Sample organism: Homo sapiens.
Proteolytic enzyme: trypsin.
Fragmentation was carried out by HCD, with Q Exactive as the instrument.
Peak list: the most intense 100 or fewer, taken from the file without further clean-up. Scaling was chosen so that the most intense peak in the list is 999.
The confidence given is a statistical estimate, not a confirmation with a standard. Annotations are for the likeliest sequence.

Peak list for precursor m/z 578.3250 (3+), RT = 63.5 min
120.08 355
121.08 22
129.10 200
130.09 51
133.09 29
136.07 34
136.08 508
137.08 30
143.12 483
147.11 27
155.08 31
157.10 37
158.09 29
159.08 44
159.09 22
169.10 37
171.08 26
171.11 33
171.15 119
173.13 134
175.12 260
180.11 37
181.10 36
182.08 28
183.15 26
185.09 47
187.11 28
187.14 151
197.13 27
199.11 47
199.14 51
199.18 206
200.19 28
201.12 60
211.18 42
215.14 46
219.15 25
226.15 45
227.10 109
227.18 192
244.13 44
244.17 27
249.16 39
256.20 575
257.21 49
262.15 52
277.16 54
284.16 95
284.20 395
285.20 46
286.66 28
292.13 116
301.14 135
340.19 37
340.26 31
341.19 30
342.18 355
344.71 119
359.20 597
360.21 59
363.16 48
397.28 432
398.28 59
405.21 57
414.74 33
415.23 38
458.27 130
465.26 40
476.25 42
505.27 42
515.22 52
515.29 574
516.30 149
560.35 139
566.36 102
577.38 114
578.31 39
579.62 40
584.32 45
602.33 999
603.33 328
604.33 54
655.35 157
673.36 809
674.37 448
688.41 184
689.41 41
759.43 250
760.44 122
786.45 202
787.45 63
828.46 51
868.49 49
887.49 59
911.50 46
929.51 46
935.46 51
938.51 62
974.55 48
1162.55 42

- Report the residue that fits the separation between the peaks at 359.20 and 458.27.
  Observed 99.07, residue mass 99.07, matched to valine (V).

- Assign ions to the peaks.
  175.12 -> y1 +R, 262.15 -> y2 +S, 359.20 -> y3 +P, 180.11 -> y3^2, 458.27 -> y4 +V, 515.29 -> y5 +G, 602.33 -> y6 +S, 171.11 -> b1 +[+57.0215]-L, 284.20 -> b2 +L, 397.28 -> b3 +I, 560.35 -> b4 +Y, 158.09 -> y1-17, 341.19 -> y3-18, 342.18 -> y3-17, 584.32 -> y6-18, 143.12 -> a1, 256.20 -> a2, 129.10 -> int GV-28, 157.10 -> int GV, 159.08 -> int AS, 185.09 -> int PS, 187.14 -> int TL-28, 197.13 -> int VP, 199.18 -> int LI-28, 215.14 -> int TL, 227.18 -> int LI, 244.13 -> int SGV, 249.16 -> int IY-28, 277.16 -> int IY, 284.16 -> int VPS, 136.08 -> immonium Y, 137.08 -> immonium Y 13C, 200.19 -> int LI-28 13C, 257.21 -> a2 13C, 285.20 -> b2 13C, 360.21 -> y3 13C, 398.28 -> b3 13C, 516.30 -> y5 13C, 603.33 -> y6 13C, 604.33 -> y6 13C2

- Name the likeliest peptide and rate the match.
  [+57.0215]-LLIYAASTLQSGVPSR
Estimated confidence: 90%

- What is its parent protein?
  Immunoglobulin kappa variable 1D-8 (IGKV1D-8, A0A087WSZ0), residues 68 to 83; the same sequence is also encoded elsewhere (other genes: 3).

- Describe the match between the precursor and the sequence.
  The calculated m/z equals 578.3246; accordingly, the error equals +0.7 ppm.